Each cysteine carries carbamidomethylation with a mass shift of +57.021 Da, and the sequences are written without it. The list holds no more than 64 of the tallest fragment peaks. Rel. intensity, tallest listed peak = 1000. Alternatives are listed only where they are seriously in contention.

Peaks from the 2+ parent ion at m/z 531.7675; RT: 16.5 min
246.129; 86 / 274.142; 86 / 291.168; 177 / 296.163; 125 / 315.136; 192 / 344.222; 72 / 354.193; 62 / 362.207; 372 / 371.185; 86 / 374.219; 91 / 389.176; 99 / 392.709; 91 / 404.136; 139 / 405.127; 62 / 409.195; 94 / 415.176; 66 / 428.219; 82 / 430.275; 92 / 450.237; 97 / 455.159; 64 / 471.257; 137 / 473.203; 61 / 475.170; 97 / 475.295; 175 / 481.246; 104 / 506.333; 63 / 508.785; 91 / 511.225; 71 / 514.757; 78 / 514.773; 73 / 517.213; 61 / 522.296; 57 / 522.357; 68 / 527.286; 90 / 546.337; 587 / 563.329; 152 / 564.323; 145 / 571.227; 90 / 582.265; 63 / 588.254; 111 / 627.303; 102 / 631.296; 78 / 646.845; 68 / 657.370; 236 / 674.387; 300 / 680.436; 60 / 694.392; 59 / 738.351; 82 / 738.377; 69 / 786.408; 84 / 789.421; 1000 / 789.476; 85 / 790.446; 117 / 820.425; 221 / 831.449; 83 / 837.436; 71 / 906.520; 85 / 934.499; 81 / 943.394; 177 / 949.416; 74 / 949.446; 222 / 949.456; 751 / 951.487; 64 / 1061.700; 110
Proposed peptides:
1. LCDQALASGK, high
Modified residues: only the fixed ones
Bond coverage: 7 of 9
Precursor neutral mass: 1061.520 Da
Order not shown by the fragments: S8-K10
Fragment matches:
m/z 246.129: a2
m/z 274.142: y3-17
m/z 291.168: y3
m/z 315.136: internal-DQA
m/z 362.207: y4
m/z 428.219: internal-DQAL
m/z 475.295: y5
m/z 517.213: b4
m/z 546.337: y6
m/z 571.227: b5-17
m/z 588.254: b5
m/z 657.370: y7-17
m/z 674.387: y7
m/z 789.421: y8
m/z 949.446: y9

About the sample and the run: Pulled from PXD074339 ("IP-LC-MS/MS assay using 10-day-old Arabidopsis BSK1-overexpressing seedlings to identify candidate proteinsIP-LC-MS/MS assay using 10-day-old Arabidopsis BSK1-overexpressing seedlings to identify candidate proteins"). Species: Arabidopsis thaliana. Sample details: material: seedlings; time: 10 days; extract: anti-GFP immunoprecipitation. Enzyme: trypsin. Fragmentation: CID; instrument: timsTOF Pro.